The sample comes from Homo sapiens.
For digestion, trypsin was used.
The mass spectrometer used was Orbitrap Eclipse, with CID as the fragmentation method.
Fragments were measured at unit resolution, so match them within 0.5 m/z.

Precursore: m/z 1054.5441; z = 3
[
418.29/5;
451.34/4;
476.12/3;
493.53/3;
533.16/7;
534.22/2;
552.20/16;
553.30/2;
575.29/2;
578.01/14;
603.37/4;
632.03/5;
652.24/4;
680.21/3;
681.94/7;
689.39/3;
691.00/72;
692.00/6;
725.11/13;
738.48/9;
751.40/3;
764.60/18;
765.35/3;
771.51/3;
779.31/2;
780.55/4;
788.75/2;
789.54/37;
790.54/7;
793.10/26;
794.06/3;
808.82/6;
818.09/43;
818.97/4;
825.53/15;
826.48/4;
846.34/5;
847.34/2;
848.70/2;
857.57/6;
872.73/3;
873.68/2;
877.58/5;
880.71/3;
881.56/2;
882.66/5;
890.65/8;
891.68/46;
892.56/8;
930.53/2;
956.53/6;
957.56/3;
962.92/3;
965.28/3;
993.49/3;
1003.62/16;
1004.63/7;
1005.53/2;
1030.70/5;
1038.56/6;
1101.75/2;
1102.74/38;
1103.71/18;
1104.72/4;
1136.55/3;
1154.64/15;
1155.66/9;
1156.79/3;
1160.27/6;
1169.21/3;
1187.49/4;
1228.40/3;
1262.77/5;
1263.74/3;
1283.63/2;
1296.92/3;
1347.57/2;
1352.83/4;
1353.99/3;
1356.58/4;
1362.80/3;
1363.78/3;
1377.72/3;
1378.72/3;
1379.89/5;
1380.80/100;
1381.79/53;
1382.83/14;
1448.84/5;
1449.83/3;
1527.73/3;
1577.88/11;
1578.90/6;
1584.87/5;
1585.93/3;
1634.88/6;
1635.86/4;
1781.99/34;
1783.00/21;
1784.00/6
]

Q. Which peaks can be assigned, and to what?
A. [(1380.80, "y(9)"), (691.00, "y(9) 2+"), (1381.79, "y(9) M+1"), (891.68, "b(14) 2+"), (818.09, "b(13) 2+"), (1102.74, "b(8)"), (789.54, "b(5) or b(12) 2+"), (1781.99, "b(14)"), (793.10, "y(11) 2+"), (1783.00, "b(14) M+1"), (764.60, "y(10) 2+"), (1003.62, "b(7)"), (1154.64, "y(7)"), (825.53, "y(4)"), (578.01, "y(7) 2+"), (725.11, "b(11) 2+"), (1577.88, "b(12)"), (1155.66, "y(7) M+1"), (738.48, "y(3)"), (890.65, "b(6)"), (1634.88, "b(13)"), (857.57, "y(12) 2+"), (956.53, "y(5)"), (1578.90, "b(12) M+1"), (1448.84, "b(11)"), (1262.77, "b(9)"), (418.29, "b(1)"), (1584.87, "y(11)"), (1030.70, "y(15) 2+"), (826.48, "y(4) M+1"), (603.37, "b(3)"), (451.34, "y(1)"), (1635.86, "b(13) M+1"), (771.51, "b(5)-H2O"), (1377.72, "b(10)"), (957.56, "y(5) M+1"), (1585.93, "y(11) M+1"), (1449.83, "b(11) M+1"), (1169.21, "b(19) 2+"), (1263.74, "b(9) M+1"), (1362.80, "y(9)-H2O"), (1378.72, "b(10) M+1"), (1283.63, "y(8)")]

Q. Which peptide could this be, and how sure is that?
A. (+304.21)-LGQSVTLVC(+57.02)DAEGFPEPTMSWTK(+304.21) 0.99